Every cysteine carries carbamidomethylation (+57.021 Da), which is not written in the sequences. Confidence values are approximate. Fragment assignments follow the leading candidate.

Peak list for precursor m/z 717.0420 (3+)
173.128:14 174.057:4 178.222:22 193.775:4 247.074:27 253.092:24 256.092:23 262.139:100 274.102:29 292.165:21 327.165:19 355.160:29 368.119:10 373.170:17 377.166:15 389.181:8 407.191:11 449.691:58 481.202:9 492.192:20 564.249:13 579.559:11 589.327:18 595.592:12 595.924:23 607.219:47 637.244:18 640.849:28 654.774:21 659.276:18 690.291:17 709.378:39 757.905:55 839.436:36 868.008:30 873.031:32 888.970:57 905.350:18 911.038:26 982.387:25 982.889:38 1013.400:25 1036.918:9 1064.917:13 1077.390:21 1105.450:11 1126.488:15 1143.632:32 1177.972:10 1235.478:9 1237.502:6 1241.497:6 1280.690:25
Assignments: {"y5+": 589.327, "y11+": 1143.632, "y12+ +H": 1280.690, "y12++": 640.849, "y13++ +H": 709.378, "y14++ +P": 757.905, "y15++ +Y": 839.436, "y16++ +V": 888.970, "b3+ +GDT": 274.102, "b4+ +V": 373.170, "b3-H2O+": 256.092, "b4-H2O+": 355.160}
Candidates: {"GDTVVYPHHGAALIEAIETR": "90%"}
Molecular formula: C95H149N27O30
Monoisotopic mass: 2148.0964 Da
Precursor error: +3.6 ppm
Explained intensity: 31%
Cleavages seen: 8 of 19
Protein: RNA polymerase-binding transcription factor CarD (carD, A0R561)
Residues: 6-25
Protein's organism: Mycolicibacterium smegmatis
Precursor neutral mass: 2148.104 Da
Cleavage: one end was not made by the enzyme
Order not fixed by the main ion series: G1-T3, G10-E15, A16-R20

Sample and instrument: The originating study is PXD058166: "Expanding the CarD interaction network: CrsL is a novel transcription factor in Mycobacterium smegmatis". The sample derives from Mycolicibacterium smegmatis. Recorded for this sample: material: cells; genotype: CarD-FLAG; treatment: anhydrotetracycline induction; dose: 1 ng/mL anhydrotetracycline; time: exponential phase (6 h); medium: Middlebrook 7H9 with 0.2% glycerol and 0.05% Tween 80; extract: anti-FLAG immunoprecipitation eluate. The protein sample was treated with trypsin for digestion. Which instrument and fragmentation? Orbitrap Fusion Lumos and HCD.